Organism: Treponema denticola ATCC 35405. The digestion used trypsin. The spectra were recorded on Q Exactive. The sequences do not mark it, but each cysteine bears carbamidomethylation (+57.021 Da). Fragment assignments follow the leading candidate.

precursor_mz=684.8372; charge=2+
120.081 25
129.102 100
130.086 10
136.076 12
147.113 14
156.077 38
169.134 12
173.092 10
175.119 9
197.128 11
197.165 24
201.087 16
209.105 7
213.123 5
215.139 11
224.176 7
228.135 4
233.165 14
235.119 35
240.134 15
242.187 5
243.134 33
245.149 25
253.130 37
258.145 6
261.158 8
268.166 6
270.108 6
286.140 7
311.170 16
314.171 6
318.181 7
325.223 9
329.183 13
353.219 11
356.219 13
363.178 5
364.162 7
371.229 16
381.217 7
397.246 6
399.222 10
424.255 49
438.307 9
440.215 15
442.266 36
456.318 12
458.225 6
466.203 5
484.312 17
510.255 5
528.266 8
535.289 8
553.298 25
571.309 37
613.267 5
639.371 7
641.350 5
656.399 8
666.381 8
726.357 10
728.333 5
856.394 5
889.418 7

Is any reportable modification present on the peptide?
No modification to report.

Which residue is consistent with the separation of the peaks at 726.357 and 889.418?
The step is 163.061; tyrosine (Y) has residue mass 163.063 and matches it.

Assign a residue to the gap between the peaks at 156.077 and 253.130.
It works out to 97.053, which fits proline (P) (residue mass 97.053).

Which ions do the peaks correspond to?
156.077 -> y1, 253.130 -> y2, 261.158 -> b2, 318.181 -> b3, 726.357 -> b7, 889.418 -> b8, 235.119 -> y2-H2O, 363.178 -> y3-H2O, 364.162 -> y3-NH3, 233.165 -> a2, 120.081 -> imm F, 136.076 -> imm Y

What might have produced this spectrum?
IFGAEHAYVQPH
Estimated probability: 0.99

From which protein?
Serine hydroxymethyltransferase (glyA, Q73JA7), residues 107 to 118.

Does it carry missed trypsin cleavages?
No site was missed.

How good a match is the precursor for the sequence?
The error is -1.7 ppm, given a calculated m/z of 684.8384.

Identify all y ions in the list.
y1 and y2.